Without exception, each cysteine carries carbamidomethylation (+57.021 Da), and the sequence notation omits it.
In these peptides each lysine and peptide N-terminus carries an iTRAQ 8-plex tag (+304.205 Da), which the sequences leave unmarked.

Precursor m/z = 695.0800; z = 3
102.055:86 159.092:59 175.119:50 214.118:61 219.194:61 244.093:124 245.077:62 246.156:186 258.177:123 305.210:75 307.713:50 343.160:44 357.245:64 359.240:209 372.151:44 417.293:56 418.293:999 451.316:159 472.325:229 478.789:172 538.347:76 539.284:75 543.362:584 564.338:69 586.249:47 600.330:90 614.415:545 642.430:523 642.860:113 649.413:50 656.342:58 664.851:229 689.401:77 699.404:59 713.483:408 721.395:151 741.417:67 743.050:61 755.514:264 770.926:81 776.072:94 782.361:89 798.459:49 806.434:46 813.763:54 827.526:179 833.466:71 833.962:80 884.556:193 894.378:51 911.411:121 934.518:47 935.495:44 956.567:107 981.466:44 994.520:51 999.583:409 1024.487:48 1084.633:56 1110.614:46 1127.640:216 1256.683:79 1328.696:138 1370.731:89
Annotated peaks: y1 +R (175.119); y2 +A (246.156); y3 +I (359.240); y4 +L (472.325); y5 +A (543.362); y6 +V (642.430); y7 +L (755.514); y8 +E (884.556); y9 +D (999.583); y10 +Q (1127.640); y11 +E (1256.683); y12 +N (1370.731); y15 2+ +PVV (833.466); b1 +L (418.293); b3 +PV (614.415); b4 +V (713.483); b5 +N (827.526); b6 +E (956.567); b7 +Q (1084.633); b9 +DE (1328.696); y10-NH3 (1110.614); parent-NH3 3+ (689.401); int. VN (214.118); int. NE (244.093); int. DE (245.077); int. VNE (343.160); int. NEQ (372.151); int. PVVNE (539.284); immonium E (102.055); tag ion (305.210); y15 2+ 13C (833.962)
Top candidate: LPVVNEQDELVALIAR
Certainty: 90%
Modifications: only the fixed ones
Calculated monoisotopic mass: 2082.1992 Da
Precursor error: +9.1 ppm
Cleavages seen: 14 of 15
Protein: CBS domain-containing protein (PTTT1_LOCUS1712, A0A8J9TCN4)
Location: 171-186
Taxon: Phaeodactylum tricornutum

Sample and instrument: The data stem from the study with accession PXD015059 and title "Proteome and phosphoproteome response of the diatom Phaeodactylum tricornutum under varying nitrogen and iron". Sample from Phaeodactylum tricornutum. The sample: material: cells. The enzyme used for digestion was trypsin. MS instrument: LTQ Orbitrap Velos.